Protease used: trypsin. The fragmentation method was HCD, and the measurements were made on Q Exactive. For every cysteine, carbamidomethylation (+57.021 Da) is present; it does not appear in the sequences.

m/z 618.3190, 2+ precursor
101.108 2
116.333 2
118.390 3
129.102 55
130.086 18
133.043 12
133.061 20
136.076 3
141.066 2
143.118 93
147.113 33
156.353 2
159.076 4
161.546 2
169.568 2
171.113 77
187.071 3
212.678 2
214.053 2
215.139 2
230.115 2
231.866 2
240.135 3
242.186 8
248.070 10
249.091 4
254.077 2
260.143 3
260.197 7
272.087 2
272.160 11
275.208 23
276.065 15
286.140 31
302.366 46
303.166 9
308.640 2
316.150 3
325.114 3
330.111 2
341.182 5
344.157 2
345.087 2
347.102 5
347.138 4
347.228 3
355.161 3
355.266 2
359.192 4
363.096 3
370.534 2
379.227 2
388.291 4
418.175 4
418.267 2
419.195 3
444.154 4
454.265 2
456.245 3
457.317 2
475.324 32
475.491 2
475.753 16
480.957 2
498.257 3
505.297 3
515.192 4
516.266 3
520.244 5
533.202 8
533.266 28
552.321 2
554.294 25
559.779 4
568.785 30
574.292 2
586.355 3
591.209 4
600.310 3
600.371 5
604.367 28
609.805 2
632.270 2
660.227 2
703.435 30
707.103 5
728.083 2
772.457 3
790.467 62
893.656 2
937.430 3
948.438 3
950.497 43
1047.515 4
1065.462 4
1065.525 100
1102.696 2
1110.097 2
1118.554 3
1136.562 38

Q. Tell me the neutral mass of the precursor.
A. 1234.623 Da [(m/z − 1.00728) × 2].

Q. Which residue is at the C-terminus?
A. That is lysine (K).

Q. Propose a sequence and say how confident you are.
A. VADCSVESLKK (very high)

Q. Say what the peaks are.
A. y9 at 1065.53, a2 at 143.12, b2 at 171.11, y7 at 790.47, y1-H2O at 129.10, y8 at 950.50, y10 at 1136.56, y1 at 147.11, y4 at 475.32, b3 at 286.14, y10(2+) at 568.79, y6 at 703.44, y5 at 604.37, y9(2+) at 533.27, y2 at 275.21, y1-NH3 at 130.09, y8(2+) at 475.75, internal DC at 276.07, Imm-C(cam) at 133.04, internal CS at 248.07, b5 at 533.20, internal LK at 242.19, internal ADC at 347.10, y10-H2O(2+) at 559.78, y3 at 388.29, b5-H2O at 515.19, internal CSV at 347.14, internal AD-CO at 159.08, y9-H2O at 1047.52, y5-H2O at 586.36, internal SVE at 316.15, internal AD at 187.07, y10-H2O at 1118.55, internal DCS at 363.10, y7-H2O at 772.46, internal DCS-H2O at 345.09, b6 at 632.27, Imm-K at 101.11, precursor-NH3(2+) at 609.81, y4-H2O at 457.32

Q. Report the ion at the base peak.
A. The peak at m/z 1065.525 is y9: the last 9 residues (DCSVESLKK), charge 1+.